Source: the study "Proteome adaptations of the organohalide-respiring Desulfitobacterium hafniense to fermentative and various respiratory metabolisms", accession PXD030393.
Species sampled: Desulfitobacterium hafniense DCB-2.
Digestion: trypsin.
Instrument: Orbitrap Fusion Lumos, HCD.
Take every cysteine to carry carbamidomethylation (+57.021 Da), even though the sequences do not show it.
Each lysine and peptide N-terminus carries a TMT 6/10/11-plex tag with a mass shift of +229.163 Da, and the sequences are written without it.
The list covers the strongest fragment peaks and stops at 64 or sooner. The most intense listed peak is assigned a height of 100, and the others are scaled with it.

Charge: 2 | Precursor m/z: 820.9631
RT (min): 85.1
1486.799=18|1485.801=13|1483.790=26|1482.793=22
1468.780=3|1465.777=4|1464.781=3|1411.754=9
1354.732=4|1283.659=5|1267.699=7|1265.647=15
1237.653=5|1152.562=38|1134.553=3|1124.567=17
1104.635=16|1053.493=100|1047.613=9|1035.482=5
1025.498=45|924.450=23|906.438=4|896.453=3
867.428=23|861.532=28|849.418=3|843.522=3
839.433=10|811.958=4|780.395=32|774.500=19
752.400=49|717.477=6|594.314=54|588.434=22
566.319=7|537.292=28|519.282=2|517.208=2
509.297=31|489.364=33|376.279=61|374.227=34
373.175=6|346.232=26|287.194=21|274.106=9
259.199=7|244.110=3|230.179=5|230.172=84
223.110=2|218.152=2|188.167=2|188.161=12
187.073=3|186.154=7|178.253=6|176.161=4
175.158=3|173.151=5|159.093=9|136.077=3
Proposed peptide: GSYGWSGEVIK [very high]
Mods: only the fixed ones
Elemental formula: C70[13C]8H119N15[15N]2O21
Precursor error: +8.6 ppm
Share of listed intensity explained: 86%
From protein: Beta-lactamase domain protein (Dhaf_1187, B8G130)
Protein's organism: Desulfitobacterium hafniense
Neutral mass: 1639.912 Da
Residues whose order the peaks leave open: none
Fragment ions: 136.077 -> Y immonium | 159.093 -> W immonium | 187.073 -> internal-GE | 230.172 -> whole tag | 244.110 -> internal-GW | 259.199 -> a1 | 274.106 -> internal-SGE | 287.194 -> b1 | 346.232 -> a2 | 373.175 -> internal-SGEV | 374.227 -> b2 | 376.279 -> y1 | 489.364 -> y2 | 509.297 -> a3 | 519.282 -> b3-H2O | 537.292 -> b3 | 566.319 -> a4 | 588.434 -> y3 | 594.314 -> b4 | 717.477 -> y4 | 752.400 -> a5 | 774.500 -> y5 | 780.395 -> b5 | 811.958 -> prec-H2O 2+ | 839.433 -> a6 | 843.522 -> y6-H2O | 849.418 -> b6-H2O | 861.532 -> y6 | 867.428 -> b6 | 896.453 -> a7 | 906.438 -> b7-H2O | 924.450 -> b7 | 1025.498 -> a8 | 1035.482 -> b8-H2O | 1047.613 -> y7 | 1053.493 -> b8 | 1104.635 -> y8 | 1124.567 -> a9 | 1134.553 -> b9-H2O | 1152.562 -> b9 | 1237.653 -> a10 | 1265.647 -> b10 | 1267.699 -> y9 | 1354.732 -> y10